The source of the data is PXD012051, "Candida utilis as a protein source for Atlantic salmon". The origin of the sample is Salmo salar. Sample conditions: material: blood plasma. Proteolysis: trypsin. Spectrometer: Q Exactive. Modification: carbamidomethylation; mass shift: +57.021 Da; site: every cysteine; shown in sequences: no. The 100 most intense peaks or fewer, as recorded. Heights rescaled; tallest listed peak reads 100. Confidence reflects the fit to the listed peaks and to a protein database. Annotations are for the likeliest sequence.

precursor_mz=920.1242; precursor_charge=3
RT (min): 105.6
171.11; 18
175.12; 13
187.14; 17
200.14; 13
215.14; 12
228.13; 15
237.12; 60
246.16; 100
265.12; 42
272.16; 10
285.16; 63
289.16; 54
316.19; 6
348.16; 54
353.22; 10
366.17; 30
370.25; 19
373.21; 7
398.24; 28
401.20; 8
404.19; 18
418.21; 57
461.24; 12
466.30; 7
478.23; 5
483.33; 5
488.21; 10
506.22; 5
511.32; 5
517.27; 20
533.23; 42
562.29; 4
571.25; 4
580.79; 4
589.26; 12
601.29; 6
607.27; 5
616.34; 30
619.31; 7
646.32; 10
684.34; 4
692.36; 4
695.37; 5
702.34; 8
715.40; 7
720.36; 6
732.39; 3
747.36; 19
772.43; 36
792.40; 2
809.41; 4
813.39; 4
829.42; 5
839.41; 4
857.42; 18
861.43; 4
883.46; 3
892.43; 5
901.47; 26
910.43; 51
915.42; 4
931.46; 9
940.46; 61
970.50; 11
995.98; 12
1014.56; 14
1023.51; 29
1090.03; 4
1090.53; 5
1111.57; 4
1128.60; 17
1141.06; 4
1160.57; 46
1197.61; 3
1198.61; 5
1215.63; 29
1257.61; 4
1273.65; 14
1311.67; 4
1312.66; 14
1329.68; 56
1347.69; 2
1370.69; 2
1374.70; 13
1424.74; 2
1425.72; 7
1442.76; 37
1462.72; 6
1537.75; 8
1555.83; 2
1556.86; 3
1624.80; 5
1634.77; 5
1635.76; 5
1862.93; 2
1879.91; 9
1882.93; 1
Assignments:
171.11  internal GL
175.12  y1
187.14  internal TI-CO
215.14  internal TI
237.12  a2
246.16  y2
265.12  b2
272.16  internal ITG
316.19  internal TIT
348.16  b3-H2O
366.17  b3
373.21  internal TITG
401.20  internal TGLE
418.21  y4
461.24  b4-H2O
506.22  internal PGTSY
533.23  y5
562.29  b5-H2O
580.79  y10++
607.27  internal PGTSYT
619.31  b6-H2O
646.32  y6
732.39  b7-H2O
747.36  y7
861.43  b8-H2O
910.43  y8
931.46  y17-H2O++
940.46  y17++
995.98  y18-H2O++
1023.51  y9
1090.03  y20++
1090.53  y20++ isotope
1160.57  y10
1273.65  y11
1374.70  y12
1537.75  y13
1624.80  y14
1879.91  y17
What it could be:
1. TYTITGLEPGTSYTIHIYTIN(deam)GDAR | 0.99
Mods: deamidation on N21
Elemental formula: C123H188N30O42
Theoretical neutral mass: 2757.3497 Da
Error: +0.4 ppm
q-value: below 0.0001
Neutral mass: 2757.351 Da